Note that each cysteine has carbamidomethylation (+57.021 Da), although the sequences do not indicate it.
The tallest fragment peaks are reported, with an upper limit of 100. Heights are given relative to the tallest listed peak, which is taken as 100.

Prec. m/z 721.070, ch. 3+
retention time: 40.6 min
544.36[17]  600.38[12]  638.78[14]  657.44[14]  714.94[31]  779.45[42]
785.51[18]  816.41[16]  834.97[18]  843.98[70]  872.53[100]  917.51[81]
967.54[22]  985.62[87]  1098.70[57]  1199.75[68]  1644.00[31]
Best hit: EVVFEETQTLLSQIQLKR - secure, 99%
Formula: C96H161N25O31; Theoretical neutral mass: 2160.1790 Da; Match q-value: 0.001; Precursor neutral mass: 2160.188 Da; Order taken from the database: E1-V3, T7-Q8, Q15-R18
Matched peaks:
| m/z | ion |
|---|---|
| 544.36 | y4 |
| 600.38 | y10++ |
| 657.44 | y5 |
| 714.94 | y12++ |
| 779.45 | y13++ |
| 785.51 | y6 |
| 834.97 | y14-H2O++ |
| 843.98 | y14++ |
| 872.53 | y7 |
| 917.51 | y15++ |
| 985.62 | y8 |
| 1098.70 | y9 |
| 1199.75 | y10 |

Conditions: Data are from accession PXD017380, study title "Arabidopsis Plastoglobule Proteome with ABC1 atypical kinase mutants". The biological material was derived from Arabidopsis thaliana. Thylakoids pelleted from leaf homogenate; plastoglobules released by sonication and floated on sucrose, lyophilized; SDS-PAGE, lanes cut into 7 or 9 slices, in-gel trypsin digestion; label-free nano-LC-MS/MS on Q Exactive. Sample details: strain: Col-0; time: 2.5 weeks growth; medium: soil, 16 hour photoperiod. Protease for the digest: trypsin. What were the spectra measured on? Q Exactive.